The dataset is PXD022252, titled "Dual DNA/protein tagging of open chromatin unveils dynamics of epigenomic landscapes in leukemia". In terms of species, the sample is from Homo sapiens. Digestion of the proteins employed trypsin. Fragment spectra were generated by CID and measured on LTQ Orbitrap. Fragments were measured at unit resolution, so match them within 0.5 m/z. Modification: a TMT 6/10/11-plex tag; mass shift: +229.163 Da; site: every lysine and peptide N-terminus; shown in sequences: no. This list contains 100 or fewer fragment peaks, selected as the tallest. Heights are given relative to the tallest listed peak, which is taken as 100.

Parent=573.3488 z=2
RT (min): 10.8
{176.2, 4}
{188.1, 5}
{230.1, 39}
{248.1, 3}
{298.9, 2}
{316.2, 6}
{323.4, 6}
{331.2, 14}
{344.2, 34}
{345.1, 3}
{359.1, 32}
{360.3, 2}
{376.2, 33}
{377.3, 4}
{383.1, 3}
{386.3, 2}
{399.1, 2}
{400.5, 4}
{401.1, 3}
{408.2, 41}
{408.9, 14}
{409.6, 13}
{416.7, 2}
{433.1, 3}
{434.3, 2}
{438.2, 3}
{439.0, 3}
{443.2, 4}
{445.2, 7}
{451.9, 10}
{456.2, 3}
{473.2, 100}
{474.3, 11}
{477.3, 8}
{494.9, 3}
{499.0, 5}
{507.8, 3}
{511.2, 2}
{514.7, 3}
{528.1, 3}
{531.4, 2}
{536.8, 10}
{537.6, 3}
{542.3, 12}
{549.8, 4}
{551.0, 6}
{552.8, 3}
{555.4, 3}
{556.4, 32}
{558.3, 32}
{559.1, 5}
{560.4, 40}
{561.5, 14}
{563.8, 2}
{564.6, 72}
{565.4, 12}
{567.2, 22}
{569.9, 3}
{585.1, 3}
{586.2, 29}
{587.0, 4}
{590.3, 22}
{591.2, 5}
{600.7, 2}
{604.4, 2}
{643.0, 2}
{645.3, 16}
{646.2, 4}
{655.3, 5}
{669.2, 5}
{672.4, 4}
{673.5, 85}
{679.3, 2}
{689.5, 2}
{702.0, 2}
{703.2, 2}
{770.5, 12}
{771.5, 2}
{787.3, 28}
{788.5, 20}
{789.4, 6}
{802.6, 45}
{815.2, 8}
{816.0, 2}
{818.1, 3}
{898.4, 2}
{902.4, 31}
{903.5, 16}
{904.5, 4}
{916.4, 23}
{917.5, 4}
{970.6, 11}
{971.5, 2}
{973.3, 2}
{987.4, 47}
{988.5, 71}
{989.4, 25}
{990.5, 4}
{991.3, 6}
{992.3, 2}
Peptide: EGGSIPK (0.65)
Precursor neutral mass: 1144.683 Da
Peak labels:
376.2 y1
586.2 y3
673.5 y4
787.3 y6
359.1 b1
560.4 b4
770.5 b6
542.3 b4-18
331.2 a1
445.2 a3
645.3 a5
473.2 y2 or b3
564.6 parent-18^2+
360.3 b1 M+1
377.3 y1 M+1
561.5 b4 M+1
587.0 y3 M+1
771.5 b6 M+1